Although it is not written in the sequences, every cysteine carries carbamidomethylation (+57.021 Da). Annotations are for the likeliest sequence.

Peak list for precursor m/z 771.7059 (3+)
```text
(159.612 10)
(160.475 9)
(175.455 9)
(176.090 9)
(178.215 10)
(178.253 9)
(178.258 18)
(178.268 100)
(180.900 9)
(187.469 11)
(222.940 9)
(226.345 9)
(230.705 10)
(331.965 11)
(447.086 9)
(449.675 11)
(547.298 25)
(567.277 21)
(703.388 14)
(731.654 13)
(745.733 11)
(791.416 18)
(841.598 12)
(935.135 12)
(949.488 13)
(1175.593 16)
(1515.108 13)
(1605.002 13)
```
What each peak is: 547.298 = y5, 791.416 = y7, 949.488 = y9, 1175.593 = y11, 567.277 = b5
Interpretation: [Gln->pyro-Glu]-QLENVLDDLDPESAMLPAGFR (90%)
Chemical formula: C101H157N25O35S
Precursor mass error: -1.6 ppm
Share of listed intensity explained: 21%
Bond coverage: 5 of 20
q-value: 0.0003
Residues the ladder does not order: Q1-V5, L6-D10, P11-E12, S13-A14, M15-L16, P17-R21

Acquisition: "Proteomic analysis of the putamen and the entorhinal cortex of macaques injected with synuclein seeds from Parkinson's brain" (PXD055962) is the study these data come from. Putamen and entorhinal cortex patches lysed in RIPA; 5 µg protein short SDS-PAGE, in-gel trypsin digestion, peptide extraction; label-free LC-MS/MS on Orbitrap Fusion Lumos. Proteolysis: trypsin. Instrument: Orbitrap Fusion Lumos (fragmentation by HCD).